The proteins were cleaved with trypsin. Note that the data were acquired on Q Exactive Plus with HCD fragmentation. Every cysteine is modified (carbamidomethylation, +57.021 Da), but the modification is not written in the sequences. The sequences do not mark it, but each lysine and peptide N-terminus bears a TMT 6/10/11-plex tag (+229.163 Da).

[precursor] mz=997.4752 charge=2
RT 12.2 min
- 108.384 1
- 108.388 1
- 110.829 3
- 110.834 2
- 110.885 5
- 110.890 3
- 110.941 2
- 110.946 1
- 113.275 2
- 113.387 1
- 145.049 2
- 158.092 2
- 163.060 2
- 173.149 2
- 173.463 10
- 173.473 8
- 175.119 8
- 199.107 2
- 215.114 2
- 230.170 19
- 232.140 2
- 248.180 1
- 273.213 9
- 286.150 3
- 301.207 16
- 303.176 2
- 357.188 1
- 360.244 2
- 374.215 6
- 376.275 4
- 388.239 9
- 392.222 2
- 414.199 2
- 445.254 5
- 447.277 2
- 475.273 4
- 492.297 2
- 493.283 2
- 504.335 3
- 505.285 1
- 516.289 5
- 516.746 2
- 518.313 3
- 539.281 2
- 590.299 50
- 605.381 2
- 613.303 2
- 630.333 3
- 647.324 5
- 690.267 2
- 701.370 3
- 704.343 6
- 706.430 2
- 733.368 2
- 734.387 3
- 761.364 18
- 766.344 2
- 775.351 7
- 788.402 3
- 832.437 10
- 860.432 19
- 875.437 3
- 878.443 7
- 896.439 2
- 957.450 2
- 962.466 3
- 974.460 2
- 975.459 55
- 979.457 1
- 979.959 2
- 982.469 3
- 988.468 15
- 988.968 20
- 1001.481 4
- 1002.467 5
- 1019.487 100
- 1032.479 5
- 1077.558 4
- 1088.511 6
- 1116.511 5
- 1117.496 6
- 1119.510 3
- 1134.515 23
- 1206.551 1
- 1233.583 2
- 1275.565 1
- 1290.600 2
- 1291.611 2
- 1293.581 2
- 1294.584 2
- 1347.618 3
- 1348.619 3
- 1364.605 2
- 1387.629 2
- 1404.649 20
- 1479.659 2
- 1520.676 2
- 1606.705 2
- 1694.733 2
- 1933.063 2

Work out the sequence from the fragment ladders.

At charge 2+, a precursor m/z of 997.4752 gives a neutral mass of 1992.936 Da.

y ladder as read from the C-terminus, with water plus a proton (19.018) as the base:
y1 175.119: +156.101 = R
y2 232.140: +57.021 = G
y3 303.176: +71.036 = A
y4 374.215: +71.039 = A
y5 445.254: +71.039 = A
y6 516.289: +71.035 = A
y7 630.333: +114.044 = N
y8 701.370: +71.037 = A
y9 788.402: +87.032 = S
y10 875.437: +87.035 = S
y11 962.466: +87.029 = S
y12 1019.487: +57.021 = G
y13 1134.515: +115.028 = perhaps D
y14 1233.583: +99.068 = V
y15 1290.600: +57.017 = G
y16 1347.618: +57.018 = G
y17 1404.649: +57.031 = G
y19 1606.705: +202.056 = possibly D + S
Delta (MH+ - last y): 387.24 = possibly A + S, or G + T, after taking off the terminal +229.16

Stepping through the b ions from the N-terminus, beginning from a proton (1.007):
b1 301.207: +300.200 = A with the terminal +229.16
b2 388.239: +87.032 = S
b3 475.273: +87.034 = S
b4 590.299: +115.026 = D
b5 647.324: +57.025 = G
b6 704.343: +57.019 = G
b7 761.364: +57.021 = G
b8 860.432: +99.068 = V
b9 975.459: +115.027 = perhaps D
b10 1032.479: +57.020 = G
b11 1119.510: +87.031 = S
b12 1206.551: +87.041 = S
b13 1293.581: +87.030 = S
b14 1364.605: +71.024 = A

What the steps support is ASSDGGGV{115.027}GSSSANAAAAGR; they leave the rest open.

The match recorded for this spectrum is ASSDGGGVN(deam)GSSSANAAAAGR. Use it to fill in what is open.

Gap 115.027 -> N(deam) (115.027)
Peptide mass: 1992.930 Da (calculated).

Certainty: firm
Fragment assignments: y(1)-NH3 at 158.092, y(1) at 175.119, y(2)-NH3 at 215.114, intact tag at 230.170, y(2) at 232.140, a(1) at 273.213, y(3)-NH3 at 286.150, b(1) at 301.207, y(3) at 303.176, y(4)-NH3 at 357.188, a(2) at 360.244, y(4) at 374.215, b(2) at 388.239, y(5) at 445.254, a(3) at 447.277, b(3) at 475.273, y(6) at 516.289, b(4) at 590.299, y(7)-NH3 at 613.303, y(7) at 630.333, b(5) at 647.324, y(8) at 701.370, b(6) at 704.343, a(7) at 733.368, b(7) at 761.364, y(9) at 788.402, a(8) at 832.437, b(8) at 860.432, y(10) at 875.437, b(9)-H2O at 957.450, y(11) at 962.466, b(9) at 975.459, precursor-H2O²⁺ at 988.468, precursor-NH3²⁺ at 988.968, y(12)-H2O at 1001.481, y(12)-NH3 at 1002.467, y(12) at 1019.487, b(10) at 1032.479, y(13)-H2O at 1116.511, y(13)-NH3 at 1117.496, b(11) at 1119.510, y(13) at 1134.515, b(12) at 1206.551, y(14) at 1233.583, b(13)-H2O at 1275.565, y(15) at 1290.600, y(15)+i at 1291.611, b(13) at 1293.581, b(13)+i at 1294.584, y(16) at 1347.618, y(16)+i at 1348.619, b(14) at 1364.605, y(17)-NH3 at 1387.629, y(17) at 1404.649, y(19) at 1606.705